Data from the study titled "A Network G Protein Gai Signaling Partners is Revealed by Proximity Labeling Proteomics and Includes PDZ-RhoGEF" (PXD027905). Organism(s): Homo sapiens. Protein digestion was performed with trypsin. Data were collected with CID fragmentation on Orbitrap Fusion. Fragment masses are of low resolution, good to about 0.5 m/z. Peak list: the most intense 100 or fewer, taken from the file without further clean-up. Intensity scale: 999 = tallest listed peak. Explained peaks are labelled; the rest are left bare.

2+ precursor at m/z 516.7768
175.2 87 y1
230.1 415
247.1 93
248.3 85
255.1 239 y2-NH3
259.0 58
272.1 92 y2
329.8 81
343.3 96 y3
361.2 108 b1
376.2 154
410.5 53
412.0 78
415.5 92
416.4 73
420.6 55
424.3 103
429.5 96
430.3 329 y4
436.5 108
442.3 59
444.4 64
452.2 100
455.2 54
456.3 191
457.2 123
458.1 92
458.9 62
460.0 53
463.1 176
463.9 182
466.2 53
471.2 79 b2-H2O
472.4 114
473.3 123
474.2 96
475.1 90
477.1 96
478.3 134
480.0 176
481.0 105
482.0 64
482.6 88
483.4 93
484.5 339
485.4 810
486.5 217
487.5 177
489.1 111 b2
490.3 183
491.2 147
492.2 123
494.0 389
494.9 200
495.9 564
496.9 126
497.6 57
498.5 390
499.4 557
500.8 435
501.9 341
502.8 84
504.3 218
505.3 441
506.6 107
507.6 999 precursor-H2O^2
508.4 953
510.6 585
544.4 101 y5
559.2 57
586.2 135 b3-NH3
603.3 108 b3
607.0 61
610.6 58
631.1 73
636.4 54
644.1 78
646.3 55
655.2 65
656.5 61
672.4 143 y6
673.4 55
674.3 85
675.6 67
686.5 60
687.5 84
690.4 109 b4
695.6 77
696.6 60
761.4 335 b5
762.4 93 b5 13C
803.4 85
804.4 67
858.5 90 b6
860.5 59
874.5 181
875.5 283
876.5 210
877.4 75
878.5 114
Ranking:
- [TMT6plex]-MQNSAPR (99%)
Modifications: a TMT 6/10/11-plex tag on the N-terminus
Molecular formula: C39[13C]4H74N13[15N]O13S
Theoretical neutral mass: 1031.5385 Da
Cleavages seen: 6 of 6
Source protein: Histone-lysine N-methyltransferase 2C (KMT2C, Q8NEZ4)
Residues: 184-190
Species: Homo sapiens
Stretches of unproven order: none